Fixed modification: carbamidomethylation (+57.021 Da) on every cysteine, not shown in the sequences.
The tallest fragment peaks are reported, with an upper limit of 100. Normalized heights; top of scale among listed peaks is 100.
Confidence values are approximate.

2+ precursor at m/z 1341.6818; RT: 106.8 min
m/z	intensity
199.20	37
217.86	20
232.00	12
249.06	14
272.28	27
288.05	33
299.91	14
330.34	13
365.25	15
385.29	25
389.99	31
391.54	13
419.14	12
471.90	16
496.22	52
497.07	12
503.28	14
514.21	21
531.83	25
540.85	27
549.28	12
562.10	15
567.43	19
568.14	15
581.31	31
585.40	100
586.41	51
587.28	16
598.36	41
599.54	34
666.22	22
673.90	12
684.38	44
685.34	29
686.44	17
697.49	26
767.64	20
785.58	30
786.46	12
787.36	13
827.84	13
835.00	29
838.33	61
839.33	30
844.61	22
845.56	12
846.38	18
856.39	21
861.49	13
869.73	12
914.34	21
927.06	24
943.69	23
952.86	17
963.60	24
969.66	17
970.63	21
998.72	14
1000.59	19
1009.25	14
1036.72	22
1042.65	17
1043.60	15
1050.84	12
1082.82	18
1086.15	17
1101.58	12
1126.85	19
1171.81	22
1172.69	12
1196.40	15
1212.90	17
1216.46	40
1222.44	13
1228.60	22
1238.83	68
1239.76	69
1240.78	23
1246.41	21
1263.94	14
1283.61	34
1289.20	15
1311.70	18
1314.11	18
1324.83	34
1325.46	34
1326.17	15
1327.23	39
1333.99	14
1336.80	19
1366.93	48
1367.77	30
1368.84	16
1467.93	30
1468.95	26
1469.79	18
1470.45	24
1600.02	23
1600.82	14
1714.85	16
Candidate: (-17.03)-QSVSEAVTALDMTGAPVVVFVHAGTGR
Reliability: very high, 99%
Other contenders: nothing close
PTMs: cyclisation to pyroglutamate on the N-terminus | Formula: C117H188N32O38S | Calculated monoisotopic mass: 2681.3483 Da | Mass error: +0.3 ppm | Bond coverage: 16 of 26 | Protein match: Ribosome hibernation promoting factor (raiA, A0A1S1P060) | Species: Methylorubrum extorquens | Observed mass: 2681.349 Da | Order taken from the database: Q1-S2, V3-S4, D11-M12, G14-A15, P16-V17, H22-R27
Peak identities:
585.40: b6
1238.83: y12
496.22: b5-18
586.41: b6 iso1
1366.93: y14
684.38: b7
598.36: y6
199.20: b2
1467.93: y15
1367.77: y14 iso1
785.58: b8
697.49: y7
1468.95: y15 iso1
385.29: b4
943.69: y9
844.61: y8
514.21: b5
914.34: y18^2
856.39: b9
567.43: b6-18
969.66: b10
1042.65: y10
786.46: b8 iso1
845.56: y8 iso1
497.07: b5-18 iso1

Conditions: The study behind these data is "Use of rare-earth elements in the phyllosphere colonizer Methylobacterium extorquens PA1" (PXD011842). Taxonomy: Methylorubrum extorquens PA1. Sample conditions: strain: PA1; material: bacterial cells. Protease used: trypsin. Acquired on Orbitrap Fusion with HCD. Fragment m/z values are accurate only to about 0.5.